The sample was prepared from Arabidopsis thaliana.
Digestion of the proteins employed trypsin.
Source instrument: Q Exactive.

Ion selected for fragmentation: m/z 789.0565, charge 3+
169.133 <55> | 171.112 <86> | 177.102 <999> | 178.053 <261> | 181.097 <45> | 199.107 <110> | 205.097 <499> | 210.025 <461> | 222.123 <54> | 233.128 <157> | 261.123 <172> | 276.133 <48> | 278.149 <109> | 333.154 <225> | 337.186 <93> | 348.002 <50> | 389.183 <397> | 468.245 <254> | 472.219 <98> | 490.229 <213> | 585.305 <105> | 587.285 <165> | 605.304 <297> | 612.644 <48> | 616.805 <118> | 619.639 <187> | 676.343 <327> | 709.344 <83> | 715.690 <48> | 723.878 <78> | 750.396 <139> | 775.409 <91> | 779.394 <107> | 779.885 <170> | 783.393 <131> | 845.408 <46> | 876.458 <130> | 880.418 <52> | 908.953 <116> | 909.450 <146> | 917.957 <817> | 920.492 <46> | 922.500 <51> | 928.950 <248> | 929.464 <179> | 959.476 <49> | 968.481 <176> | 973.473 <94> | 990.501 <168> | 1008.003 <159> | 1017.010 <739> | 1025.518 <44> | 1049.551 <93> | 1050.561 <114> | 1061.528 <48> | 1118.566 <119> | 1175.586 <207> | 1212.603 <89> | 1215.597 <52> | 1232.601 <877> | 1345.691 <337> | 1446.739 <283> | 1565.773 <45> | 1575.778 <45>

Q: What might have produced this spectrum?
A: {"GFQPTPYQTLGGGANTVAHGYTK": 0.99}

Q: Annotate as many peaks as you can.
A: 171.112 internal LG, 177.102 a2, 181.097 internal PT-H2O, 199.107 internal PT, 205.097 b2, 233.128 internal PY-CO, 261.123 internal PY, 276.133 internal FQ, 333.154 b3, 389.183 internal PYQ, 468.245 y4, 490.229 internal TPYQ, 587.285 internal PTPYQ, 605.304 y5, 616.805 y13^2, 676.343 y6, 723.878 y15^2, 775.409 y7, 779.394 y16-NH3^2, 876.458 y8, 908.953 y18-H2O^2, 909.450 y18-NH3^2, 917.957 y18^2, 959.476 y19-H2O^2, 968.481 y19^2, 973.473 y9-NH3, 990.501 y9, 1008.003 y20-H2O^2, 1017.010 y20^2, 1061.528 y10, 1118.566 y11, 1175.586 y12, 1232.601 y13, 1345.691 y14, 1446.739 y15

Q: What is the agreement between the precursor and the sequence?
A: m/z calculated: 789.0572. Resulting error: -0.9 ppm.